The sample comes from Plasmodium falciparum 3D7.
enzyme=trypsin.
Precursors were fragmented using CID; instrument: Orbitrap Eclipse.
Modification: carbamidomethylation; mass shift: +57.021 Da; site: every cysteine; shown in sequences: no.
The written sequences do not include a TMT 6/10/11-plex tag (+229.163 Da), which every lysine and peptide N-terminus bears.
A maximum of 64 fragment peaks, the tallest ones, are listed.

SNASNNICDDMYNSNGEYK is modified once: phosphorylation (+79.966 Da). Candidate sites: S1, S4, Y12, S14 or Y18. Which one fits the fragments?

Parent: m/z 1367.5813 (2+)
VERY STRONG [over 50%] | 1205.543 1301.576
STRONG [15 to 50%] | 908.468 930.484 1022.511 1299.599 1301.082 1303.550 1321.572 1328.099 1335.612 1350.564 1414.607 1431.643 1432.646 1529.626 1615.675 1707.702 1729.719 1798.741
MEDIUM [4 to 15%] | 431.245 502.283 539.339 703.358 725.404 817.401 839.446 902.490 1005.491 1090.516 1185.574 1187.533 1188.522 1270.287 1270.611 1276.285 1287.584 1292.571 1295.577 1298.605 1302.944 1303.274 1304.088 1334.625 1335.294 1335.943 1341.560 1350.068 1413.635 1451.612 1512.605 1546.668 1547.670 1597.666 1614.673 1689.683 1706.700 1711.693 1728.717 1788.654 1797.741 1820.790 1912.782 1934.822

Modification site S14, peptide SNASNNICDDMYNS(ph)NGEYK. Agreement with b12 at 1614.673 and b13 at 1728.717 is found for S14 but not for Y12. y2 at 539.339, y4 at 725.404 and y5 at 839.446 will fit S14 but will not fit Y18. The assignment to S14 agrees with b7 at 930.484, b9 at 1205.543 and y10 at 1529.626, while the assignment to S4 does not.

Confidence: 99%
Annotation:
b2 431.245
b3 502.283
y2 539.339
b5 703.358
y4 725.404
b6 817.401
y5 839.446
a7 902.490
y6-H3PO4 908.468
b7 930.484
y7-H3PO4 1022.511
b8 1090.516
y8-H3PO4 1185.574
b9-H2O 1187.533
b9-NH3 1188.522
b9 1205.543
b10-NH3 1303.550
y10-H3PO4 1431.643
y10-H3PO4 iso1 1432.646
b11 1451.612
y10-NH3 1512.605
y10 1529.626
y11-H3PO4 1546.668
y11-H3PO4 iso1 1547.670
b12 1614.673
b12 iso1 1615.675
y12-H3PO4 1706.700
y12-H3PO4 iso1 1707.702
b13-NH3 1711.693
b13 1728.717
b14-H3PO4 1797.741
b14-H3PO4 iso1 1798.741